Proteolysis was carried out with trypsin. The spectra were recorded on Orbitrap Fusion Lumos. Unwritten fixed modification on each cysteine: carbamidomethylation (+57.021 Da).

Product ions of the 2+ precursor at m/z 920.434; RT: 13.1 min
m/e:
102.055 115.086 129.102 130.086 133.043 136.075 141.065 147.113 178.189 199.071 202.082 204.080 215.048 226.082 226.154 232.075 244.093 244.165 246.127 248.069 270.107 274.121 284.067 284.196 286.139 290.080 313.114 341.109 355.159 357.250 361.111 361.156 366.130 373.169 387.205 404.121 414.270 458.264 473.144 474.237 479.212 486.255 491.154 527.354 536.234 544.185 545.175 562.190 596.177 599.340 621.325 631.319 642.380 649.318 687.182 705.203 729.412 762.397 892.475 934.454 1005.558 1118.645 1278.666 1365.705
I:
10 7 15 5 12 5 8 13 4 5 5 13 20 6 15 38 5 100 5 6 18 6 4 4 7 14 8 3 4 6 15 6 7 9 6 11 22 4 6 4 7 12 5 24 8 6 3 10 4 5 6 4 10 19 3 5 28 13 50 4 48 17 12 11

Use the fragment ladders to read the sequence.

From precursor m/z 920.434 and charge 2+, the neutral mass comes to 1838.853 Da.

The y ladder begins at 19.018 (water plus a proton) and is read from the C-terminus:
y1 147.113: +128.095 = K
y2 244.165: +97.052 = P
y3 357.250: +113.085 = L/I
y4 414.270: +57.020 = G
y5 527.354: +113.084 = L/I
y6 642.380: +115.026 = D
y7 729.412: +87.032 = S
y8 892.475: +163.063 = Y
y9 1005.558: +113.083 = L/I
y10 1118.645: +113.087 = L/I
y11 1278.666: +160.021 = C(+57.02)
y12 1365.705: +87.039 = S
What remains between the final y ion and the whole peptide (MH+)? 474.16 = a gap, not read here

The b series is read from the N-terminus and starts from a proton (1.007):
b2 232.075: +231.068 = possibly A + C(+57.02)
b(n) 562.190: +330.115 = a gap, not read here

b 232.075 plus y 1365.705 differs from the neutral mass plus two protons by 243.09 = possibly D + Q, or E + N, or G + W

Combined: [231.068 Da][243.09 Da]SCLLYSDLGLPK. These steps give only the mass of each gap. L = Leu or Ile.

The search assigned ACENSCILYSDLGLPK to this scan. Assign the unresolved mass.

The gap of 231.068 is AC[Carbamidomethyl], calculated 231.068.
The gap of 243.09 is EN, calculated 243.086.
Total: 1838.854 Da calculated, 1838.853 Da from the precursor.

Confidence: confident
Annotated peaks:
m/z 102.055: imm. E
m/z 129.102: y1-18
m/z 130.086: y1-17
m/z 133.043: imm. C(cam)
m/z 136.075: imm. Y
m/z 147.113: y1
m/z 202.082: internal NS
m/z 204.080: a2
m/z 226.082: internal EN-18
m/z 226.154: y2-18
m/z 232.075: b2
m/z 244.093: internal EN
m/z 244.165: y2
m/z 246.127: internal CI-28
m/z 248.069: internal SC
m/z 274.121: internal CI
m/z 284.196: internal LGL
m/z 286.139: internal DLG
m/z 290.080: internal CE
m/z 357.250: y3
m/z 361.156: internal SCI
m/z 366.130: internal YSD
m/z 373.169: internal SDLG
m/z 387.205: internal CIL
m/z 404.121: internal CEN
m/z 414.270: y4
m/z 474.237: internal SCIL
m/z 479.212: internal LYSD
m/z 491.154: internal CENS
m/z 527.354: y5
m/z 544.185: b5-18
m/z 562.190: b5
m/z 642.380: y6
m/z 729.412: y7
m/z 892.475: y8
m/z 1005.558: y9
m/z 1118.645: y10
m/z 1278.666: y11
m/z 1365.705: y12